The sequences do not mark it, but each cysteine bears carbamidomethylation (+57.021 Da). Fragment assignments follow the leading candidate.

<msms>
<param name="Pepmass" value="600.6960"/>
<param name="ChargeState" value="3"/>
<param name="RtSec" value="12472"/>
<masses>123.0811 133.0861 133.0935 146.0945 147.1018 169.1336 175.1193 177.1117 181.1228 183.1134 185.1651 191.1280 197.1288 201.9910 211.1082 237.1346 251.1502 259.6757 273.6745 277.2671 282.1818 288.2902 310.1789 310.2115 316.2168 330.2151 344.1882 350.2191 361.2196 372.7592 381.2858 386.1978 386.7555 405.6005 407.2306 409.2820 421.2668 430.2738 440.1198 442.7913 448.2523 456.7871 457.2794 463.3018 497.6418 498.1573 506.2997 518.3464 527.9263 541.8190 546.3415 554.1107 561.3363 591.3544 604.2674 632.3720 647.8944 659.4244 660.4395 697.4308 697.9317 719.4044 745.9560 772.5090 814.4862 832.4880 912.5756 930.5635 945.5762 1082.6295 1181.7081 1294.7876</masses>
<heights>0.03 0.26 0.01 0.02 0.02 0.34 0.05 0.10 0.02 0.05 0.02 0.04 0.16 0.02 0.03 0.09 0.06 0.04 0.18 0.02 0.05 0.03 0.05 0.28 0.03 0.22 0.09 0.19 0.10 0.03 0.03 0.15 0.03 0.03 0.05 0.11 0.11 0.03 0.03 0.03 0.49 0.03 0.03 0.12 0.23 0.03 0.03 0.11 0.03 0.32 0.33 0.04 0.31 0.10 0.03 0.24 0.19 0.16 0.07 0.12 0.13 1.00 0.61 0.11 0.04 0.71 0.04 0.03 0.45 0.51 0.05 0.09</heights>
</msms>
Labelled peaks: 169.1336 is int. VP-28; 175.1193 is y1; 183.1134 is a2; 197.1288 is int. VP; 211.1082 is b2; 237.1346 is int. VH; 251.1502 is int. HL; 282.1818 is a3; 310.1789 is b3; 310.2115 is int. PVL; 344.1882 is y3-17; 350.2191 is int. LVH; 361.2196 is y3; 407.2306 is b4; 409.2820 is int. VPVL; 448.2523 is y4; 463.3018 is int. LVHL; 497.6418 is y14(3+); 506.2997 is b5; 541.8190 is y10(2+); 546.3415 is int. PVLVH; 561.3363 is y5; 591.3544 is y11(2+); 632.3720 is y6; 647.8944 is y12(2+); 659.4244 is int. PVLVHL; 697.4308 is y13(2+); 697.9317 is y13(2+) iso1; 719.4044 is y7; 745.9560 is y14(2+); 814.4862 is y8-18; 832.4880 is y8; 945.5762 is y9; 1082.6295 is y10; 1181.7081 is y11; 1294.7876 is y12
Hits:
1) [Gln->pyro-Glu]-QVVPVLVHLLSAISSVR - near certain
Chemical formula: C83H142N22O22
Calculated mass: 1799.0669 Da
Error: -0.4 ppm
Cleavages seen: 14 of 16
Protein's organism: Homo sapiens
Order taken from the database: Q1-V2, S15-V16

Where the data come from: Taxon: Homo sapiens. Sample details: run type: fraction series; strain: HEK293; material: cells; dose: 250 µg peptide; fraction: 05. Precursor fragmentation: HCD.